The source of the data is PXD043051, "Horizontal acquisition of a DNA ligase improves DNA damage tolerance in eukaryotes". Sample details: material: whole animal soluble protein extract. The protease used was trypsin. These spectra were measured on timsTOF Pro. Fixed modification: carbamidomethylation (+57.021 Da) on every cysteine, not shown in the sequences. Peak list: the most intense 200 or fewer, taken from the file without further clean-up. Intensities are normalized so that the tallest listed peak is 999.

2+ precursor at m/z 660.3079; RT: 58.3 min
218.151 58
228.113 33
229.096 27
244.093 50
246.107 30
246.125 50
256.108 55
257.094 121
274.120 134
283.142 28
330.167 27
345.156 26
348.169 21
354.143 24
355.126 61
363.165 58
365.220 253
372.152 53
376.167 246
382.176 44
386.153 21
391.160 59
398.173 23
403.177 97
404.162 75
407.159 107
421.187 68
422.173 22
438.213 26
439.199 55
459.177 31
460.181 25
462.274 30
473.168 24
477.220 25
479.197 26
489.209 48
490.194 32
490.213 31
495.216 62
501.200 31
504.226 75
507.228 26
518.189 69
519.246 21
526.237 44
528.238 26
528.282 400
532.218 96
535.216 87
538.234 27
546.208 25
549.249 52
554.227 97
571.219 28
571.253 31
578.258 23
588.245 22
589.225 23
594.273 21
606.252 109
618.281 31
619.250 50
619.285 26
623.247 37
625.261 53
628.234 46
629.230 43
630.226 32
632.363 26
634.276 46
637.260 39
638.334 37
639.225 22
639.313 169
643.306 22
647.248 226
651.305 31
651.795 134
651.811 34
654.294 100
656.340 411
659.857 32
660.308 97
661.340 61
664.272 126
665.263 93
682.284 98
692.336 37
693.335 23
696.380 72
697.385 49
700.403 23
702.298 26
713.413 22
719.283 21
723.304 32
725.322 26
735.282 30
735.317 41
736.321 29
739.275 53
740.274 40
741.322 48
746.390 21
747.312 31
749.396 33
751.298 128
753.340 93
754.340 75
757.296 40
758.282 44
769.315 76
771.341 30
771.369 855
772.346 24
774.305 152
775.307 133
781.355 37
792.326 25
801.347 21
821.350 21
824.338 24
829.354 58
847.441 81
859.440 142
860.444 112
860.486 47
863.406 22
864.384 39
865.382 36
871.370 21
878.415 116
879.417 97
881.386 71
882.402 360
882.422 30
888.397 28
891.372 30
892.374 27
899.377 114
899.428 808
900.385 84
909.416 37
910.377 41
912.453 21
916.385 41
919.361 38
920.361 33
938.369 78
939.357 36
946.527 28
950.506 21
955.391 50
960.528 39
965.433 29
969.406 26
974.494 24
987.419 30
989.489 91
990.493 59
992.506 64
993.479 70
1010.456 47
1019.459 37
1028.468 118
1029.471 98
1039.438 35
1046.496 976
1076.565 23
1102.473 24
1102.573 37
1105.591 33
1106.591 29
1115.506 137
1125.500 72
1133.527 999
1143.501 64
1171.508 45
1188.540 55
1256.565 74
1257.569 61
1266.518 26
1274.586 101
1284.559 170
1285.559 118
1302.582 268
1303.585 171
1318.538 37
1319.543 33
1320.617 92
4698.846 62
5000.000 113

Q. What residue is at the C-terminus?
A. That is lysine (K).

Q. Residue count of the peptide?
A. It has 10 residues.

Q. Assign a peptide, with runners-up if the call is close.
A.
- WSFQDQYFAK [firm, 99%]

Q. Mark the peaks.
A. 218.151 y(2), 244.093 int(QD), 246.125 a(2), 256.108 b(2)-H2O, 274.120 b(2), 345.156 int(SFQ-H2O), 363.165 int(SFQ), 365.220 y(3), 372.152 int(QDQ), 382.176 int(YFA), 391.160 int(FQD), 403.177 b(3)-H2O, 407.159 int(DQY), 421.187 b(3), 439.199 int(QYF), 528.282 y(4), 532.218 b(4)-NH3, 535.216 int(QDQY), 549.249 b(4), 554.227 int(DQYF), 639.313 y(5)-NH3, 647.248 b(5)-NH3, 651.305 p-H2O^2, 651.795 p-NH3^2, 651.811 p-H2O^2 M+1, 656.340 y(5), 660.308 p^2, 664.272 b(5), 771.369 y(6), 792.326 b(6), 882.402 y(7)-NH3, 899.428 y(7), 938.369 b(7)-NH3, 955.391 b(7), 1046.496 y(8), 1102.473 b(8), 1133.527 y(9)

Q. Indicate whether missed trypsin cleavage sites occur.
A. No missed sites.

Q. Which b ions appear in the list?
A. b2, b3, b4, b5, b6, b7 and b8.

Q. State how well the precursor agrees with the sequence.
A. Compared with the calculated m/z (660.3064), the error amounts to +2.3 ppm.

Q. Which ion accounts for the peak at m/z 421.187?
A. m/z: 421.187 | Ion: b(3) | Description: the first 3 residues (WSF), charge 1+